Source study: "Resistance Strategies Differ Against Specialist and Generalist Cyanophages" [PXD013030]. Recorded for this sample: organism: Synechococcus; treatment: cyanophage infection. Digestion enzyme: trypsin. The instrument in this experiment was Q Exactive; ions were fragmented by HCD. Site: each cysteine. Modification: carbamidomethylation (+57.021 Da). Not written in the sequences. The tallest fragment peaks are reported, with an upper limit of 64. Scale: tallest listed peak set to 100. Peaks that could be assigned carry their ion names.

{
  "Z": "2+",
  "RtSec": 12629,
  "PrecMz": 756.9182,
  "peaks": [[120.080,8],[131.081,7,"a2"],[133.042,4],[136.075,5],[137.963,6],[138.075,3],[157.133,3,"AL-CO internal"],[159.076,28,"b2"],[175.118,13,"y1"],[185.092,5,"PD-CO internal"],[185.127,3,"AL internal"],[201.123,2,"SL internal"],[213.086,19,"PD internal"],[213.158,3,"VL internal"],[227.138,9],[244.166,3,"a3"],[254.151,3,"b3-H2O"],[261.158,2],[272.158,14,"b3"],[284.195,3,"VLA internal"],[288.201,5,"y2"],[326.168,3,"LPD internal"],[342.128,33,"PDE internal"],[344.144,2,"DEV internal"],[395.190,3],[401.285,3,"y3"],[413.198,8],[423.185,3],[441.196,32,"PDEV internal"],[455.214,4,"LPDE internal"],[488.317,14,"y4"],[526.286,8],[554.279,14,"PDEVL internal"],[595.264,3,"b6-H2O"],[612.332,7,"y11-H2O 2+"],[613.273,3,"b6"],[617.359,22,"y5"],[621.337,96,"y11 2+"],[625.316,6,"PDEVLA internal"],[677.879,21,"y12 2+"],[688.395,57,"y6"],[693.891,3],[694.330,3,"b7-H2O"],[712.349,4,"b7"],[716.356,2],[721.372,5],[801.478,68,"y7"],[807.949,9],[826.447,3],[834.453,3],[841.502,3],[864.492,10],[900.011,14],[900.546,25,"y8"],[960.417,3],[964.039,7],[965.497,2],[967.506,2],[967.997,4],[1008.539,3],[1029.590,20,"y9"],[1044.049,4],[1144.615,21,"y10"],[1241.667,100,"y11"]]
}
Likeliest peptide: SALPDEVLAESLIR, 0.99
Elemental formula: C66H113N17O23
Monoisotopic mass: 1511.8195 Da
Error: +1.5 ppm
Explained intensity: 83%
Cleavages seen: 12 of 13
Order taken from the database: S1-A2